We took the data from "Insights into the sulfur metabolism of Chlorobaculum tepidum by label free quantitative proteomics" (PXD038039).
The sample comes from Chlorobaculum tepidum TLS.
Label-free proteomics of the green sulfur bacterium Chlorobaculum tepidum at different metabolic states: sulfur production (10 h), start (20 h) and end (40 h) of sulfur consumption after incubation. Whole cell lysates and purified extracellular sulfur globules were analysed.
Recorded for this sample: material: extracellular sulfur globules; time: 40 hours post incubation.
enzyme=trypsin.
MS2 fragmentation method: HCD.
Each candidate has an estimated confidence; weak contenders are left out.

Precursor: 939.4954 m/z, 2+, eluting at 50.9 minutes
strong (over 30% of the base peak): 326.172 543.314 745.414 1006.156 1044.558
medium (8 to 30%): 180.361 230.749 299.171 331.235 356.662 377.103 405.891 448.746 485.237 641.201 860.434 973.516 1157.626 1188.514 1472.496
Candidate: SSAGSIFALAIDTTPDLAK 0.90
Formula: C83H136N20O29; Calculated monoisotopic mass: 1876.9782 Da; Precursor error: -1.0 ppm; Share of listed intensity explained: 57%; Bonds covered: 7 of 18; From protein: SpoU rRNA methylase family protein (CT1888, Q8KBA1); Position in protein: 161-179; Species: Chlorobaculum tepidum; Precursor neutral mass: 1876.976 Da
Ions assigned:
y5: 543.314
y10: 1044.558
internal-PDL: 326.172
y7: 745.414
y8: 860.434
y9: 973.516
y11: 1157.626
b6-H2O: 485.237
y3: 331.235